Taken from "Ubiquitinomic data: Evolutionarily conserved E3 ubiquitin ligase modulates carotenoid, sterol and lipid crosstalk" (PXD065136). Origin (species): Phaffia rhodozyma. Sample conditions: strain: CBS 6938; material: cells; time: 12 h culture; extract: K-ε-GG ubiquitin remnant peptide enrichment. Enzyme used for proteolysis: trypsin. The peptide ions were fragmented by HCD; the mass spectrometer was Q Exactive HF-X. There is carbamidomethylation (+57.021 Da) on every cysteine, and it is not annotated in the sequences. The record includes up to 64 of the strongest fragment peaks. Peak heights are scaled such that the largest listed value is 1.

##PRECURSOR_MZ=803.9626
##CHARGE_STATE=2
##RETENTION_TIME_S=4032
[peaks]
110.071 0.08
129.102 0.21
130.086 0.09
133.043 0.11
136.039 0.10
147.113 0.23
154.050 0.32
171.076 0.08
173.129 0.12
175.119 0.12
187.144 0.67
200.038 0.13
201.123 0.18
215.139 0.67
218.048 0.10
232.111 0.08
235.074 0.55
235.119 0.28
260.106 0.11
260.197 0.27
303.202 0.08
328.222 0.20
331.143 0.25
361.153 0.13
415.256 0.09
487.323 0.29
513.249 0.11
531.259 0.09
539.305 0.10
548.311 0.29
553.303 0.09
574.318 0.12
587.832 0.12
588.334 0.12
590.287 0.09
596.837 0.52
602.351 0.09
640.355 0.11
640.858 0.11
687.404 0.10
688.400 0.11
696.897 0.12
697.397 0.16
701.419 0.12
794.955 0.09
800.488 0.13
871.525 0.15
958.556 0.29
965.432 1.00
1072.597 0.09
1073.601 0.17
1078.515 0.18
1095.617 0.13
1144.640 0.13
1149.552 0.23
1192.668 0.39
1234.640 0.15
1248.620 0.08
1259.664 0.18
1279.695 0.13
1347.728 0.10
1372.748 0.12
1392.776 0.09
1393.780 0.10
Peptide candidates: {"TILSPHSAVVDGGIIK": "99%"}
Modifications: none; Molecular formula: C72H123N19O22; Mass error: +1.0 ppm; Bond coverage: 13 of 15; Protein match: Glycerate-and formate-dehydrogenase (A0A0F7SL99); Protein positions: 353-368; Protein's organism: Phaffia rhodozyma; Precursor neutral mass: 1605.911 Da; Residues the ladder does not order: T1-I2
Peak labels: [(110.071, "immonium H"), (129.102, "y(1)-H2O"), (130.086, "y(1)-NH3"), (147.113, "y(1)"), (187.144, "a(2)"), (215.139, "b(2)"), (235.119, "PH internal"), (260.197, "y(2)"), (328.222, "b(3)"), (415.256, "b(4)"), (487.323, "y(5)"), (539.305, "y(11)-H2O^2"), (548.311, "y(11)^2"), (587.832, "y(12)-H2O^2"), (588.334, "y(12)-H2O^2 13C"), (596.837, "y(12)^2"), (602.351, "y(6)"), (640.355, "y(13)^2"), (640.858, "y(13)^2 13C"), (696.897, "y(14)^2"), (697.397, "y(14)^2 13C"), (701.419, "y(7)"), (794.955, "parent-H2O^2"), (800.488, "y(8)"), (871.525, "y(9)"), (958.556, "y(10)"), (1095.617, "y(11)"), (1192.668, "y(12)"), (1234.640, "b(13)"), (1279.695, "y(13)"), (1347.728, "b(14)"), (1392.776, "y(14)"), (1393.780, "y(14) 13C")]
Apparently also in the isolation window: TVCVAIPYDQATDR [z=2] - y(1) 175.119, b(2) 201.123, b(3) 361.153, b(5) 531.259, y(5) 590.287, y(8) 965.432, y(9) 1078.515, y(10) 1149.552, y(11) 1248.620